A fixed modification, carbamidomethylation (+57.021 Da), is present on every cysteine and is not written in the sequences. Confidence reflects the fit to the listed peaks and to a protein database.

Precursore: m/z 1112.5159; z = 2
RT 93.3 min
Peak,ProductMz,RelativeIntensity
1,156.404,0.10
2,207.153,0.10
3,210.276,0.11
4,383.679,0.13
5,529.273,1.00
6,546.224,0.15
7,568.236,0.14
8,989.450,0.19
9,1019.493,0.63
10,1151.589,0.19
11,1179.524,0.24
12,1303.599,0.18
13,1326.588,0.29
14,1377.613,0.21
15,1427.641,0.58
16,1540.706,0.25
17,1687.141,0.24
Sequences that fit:
- KDGYGYLTFCPTNLGTTCR (high, 90%)
Formula: C96H146N26O31S2 | Calculated monoisotopic mass: 2223.0089 Da | Intensity explained: 37% | Cleavages seen: 4 of 18 | Observed mass: 2223.017 Da
Fragment assignments:
* 1019.493 = y9
* 1179.524 = y10
* 1326.588 = y11
* 1427.641 = y12

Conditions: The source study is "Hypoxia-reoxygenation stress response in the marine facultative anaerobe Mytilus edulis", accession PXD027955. Species sampled: Mytilus edulis. The sample: material: digestive gland mitochondria; extract: phosphoprotein enrichment; treatment: normoxic control. The proteins underwent trypsin digestion. Instrument for these spectra: Q Exactive.